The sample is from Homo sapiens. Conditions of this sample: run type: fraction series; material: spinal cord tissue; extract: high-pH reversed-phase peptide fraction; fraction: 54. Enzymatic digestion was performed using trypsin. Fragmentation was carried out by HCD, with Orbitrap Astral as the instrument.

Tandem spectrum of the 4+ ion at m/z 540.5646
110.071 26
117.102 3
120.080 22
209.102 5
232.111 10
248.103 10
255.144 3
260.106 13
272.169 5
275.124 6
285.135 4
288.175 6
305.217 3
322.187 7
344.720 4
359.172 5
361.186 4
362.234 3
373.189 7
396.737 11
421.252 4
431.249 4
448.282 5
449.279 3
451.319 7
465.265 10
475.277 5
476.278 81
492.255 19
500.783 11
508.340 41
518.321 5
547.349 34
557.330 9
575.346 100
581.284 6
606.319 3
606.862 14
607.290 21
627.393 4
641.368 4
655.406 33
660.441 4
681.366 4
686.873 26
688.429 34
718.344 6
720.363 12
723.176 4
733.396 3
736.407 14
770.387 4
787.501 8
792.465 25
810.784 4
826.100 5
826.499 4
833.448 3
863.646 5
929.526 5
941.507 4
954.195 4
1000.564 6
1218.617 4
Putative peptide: [+304.2071]-GNVLVC[+57.0215]VLAHHFGK[+304.2071]
Reliability: confident
Molecular formula: C86[13C]14H161N23[15N]4O23S
Precursor mass error: -1.7 ppm
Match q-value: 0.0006
Protein match: Hemoglobin subunit beta (HBB, P68871)
Protein positions: 108-121
Precursor neutral mass: 2158.229 Da
Residues the ladder does not order: none
Assignments:
110.071 26 immonium H
117.102 3 ?
120.080 22 immonium F
209.102 5 internal-AH
232.111 10 internal-VC[+57.0215]-CO
248.103 10 ?
255.144 3 ?
260.106 13 internal-VC[+57.0215]
272.169 5 ?
275.124 6 internal-HH
285.135 4 internal-HF
288.175 6 ?
305.217 3 ?
322.187 7 internal-LAH
344.720 4 ?
359.172 5 internal-VC[+57.0215]V
361.186 4 ?
362.234 3 b1
373.189 7 internal-LVC[+57.0215]
396.737 11 y4++
421.252 4 internal-VLAH
431.249 4 ?
448.282 5 a2
449.279 3 ?
451.319 7 y1
465.265 10 y5++
475.277 5 ?
476.278 81 b2
492.255 19 ?
500.783 11 y6++
508.340 41 y2
518.321 5 ?
547.349 34 a3
557.330 9 y7++
575.346 100 b3
581.284 6 ?
606.319 3 ?
606.862 14 y8++
607.290 21 ?
627.393 4 ?
641.368 4 ?
655.406 33 y3
660.441 4 ?
681.366 4 ?
686.873 26 y9++
688.429 34 b4
718.344 6 ?
720.363 12 ?
723.176 4 ?
733.396 3 ?
736.407 14 y10++
770.387 4 ?
787.501 8 b5
792.465 25 y4
810.784 4 ?
826.100 5 ?
826.499 4 ?
833.448 3 ?
863.646 5 ?
929.526 5 y5
941.507 4 ?
954.195 4 ?
1000.564 6 y6
1218.617 4 ?